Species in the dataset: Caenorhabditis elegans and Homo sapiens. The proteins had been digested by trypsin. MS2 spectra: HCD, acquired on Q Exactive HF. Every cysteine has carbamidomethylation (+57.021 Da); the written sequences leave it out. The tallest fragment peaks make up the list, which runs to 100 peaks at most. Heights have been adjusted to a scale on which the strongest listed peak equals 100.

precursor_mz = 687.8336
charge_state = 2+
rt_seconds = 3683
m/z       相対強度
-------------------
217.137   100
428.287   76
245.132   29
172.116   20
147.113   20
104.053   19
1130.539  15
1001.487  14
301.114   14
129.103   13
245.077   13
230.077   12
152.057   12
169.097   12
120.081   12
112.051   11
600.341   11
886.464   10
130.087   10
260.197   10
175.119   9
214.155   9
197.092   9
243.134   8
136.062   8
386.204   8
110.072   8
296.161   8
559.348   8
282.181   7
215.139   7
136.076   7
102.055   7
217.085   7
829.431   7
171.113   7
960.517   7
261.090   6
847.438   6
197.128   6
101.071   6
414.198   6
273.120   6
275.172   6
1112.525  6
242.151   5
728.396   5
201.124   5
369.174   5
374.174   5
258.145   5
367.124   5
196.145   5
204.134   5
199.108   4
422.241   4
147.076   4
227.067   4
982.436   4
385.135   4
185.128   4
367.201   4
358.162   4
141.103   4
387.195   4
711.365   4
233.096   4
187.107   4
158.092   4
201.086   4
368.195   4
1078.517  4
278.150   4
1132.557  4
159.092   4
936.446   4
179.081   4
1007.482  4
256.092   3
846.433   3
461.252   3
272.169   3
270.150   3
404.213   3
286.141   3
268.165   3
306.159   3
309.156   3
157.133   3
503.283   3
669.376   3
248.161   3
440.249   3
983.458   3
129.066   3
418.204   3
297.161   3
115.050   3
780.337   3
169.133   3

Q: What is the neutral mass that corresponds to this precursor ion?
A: 1373.653 Da, from (m/z − 1.00728) × 2.

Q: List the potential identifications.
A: MLEN[+0.9840]GTQGDPALK (99%)

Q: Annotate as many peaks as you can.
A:
147.113 y_1 +K
260.197 y_2 +L
428.287 y_4 +PA
600.341 y_6 +GD
728.396 y_7 +Q
829.431 y_8 +T
886.464 y_9 +G
1001.487 y_10 +N[+0.9840]
1130.539 y_11 +E
245.132 b_2 +ML
374.174 b_3 +E
129.103 y_1-H2O
130.087 y_1-NH3
711.365 y_7-NH3
1112.525 y_11-H2O
217.137 a_2
141.103 internal PA-CO
157.133 internal AL-CO
169.097 internal PA
185.128 internal AL
215.139 internal LE-CO
227.067 internal EN[+0.9840]-H2O
243.134 internal LE
245.077 internal EN[+0.9840]
282.181 internal PAL
301.114 internal QGD
358.162 internal LEN[+0.9840]
101.071 imm(Q)
102.055 imm(E)
104.053 imm(M)

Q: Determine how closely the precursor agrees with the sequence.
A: m/z (calc) = 687.8321; error = +2.2 ppm.

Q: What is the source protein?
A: Calx-beta domain-containing protein (ncx-2, H2KYP2, Caenorhabditis elegans), residues 265 to 277; the same sequence is also encoded elsewhere (other genes: 1).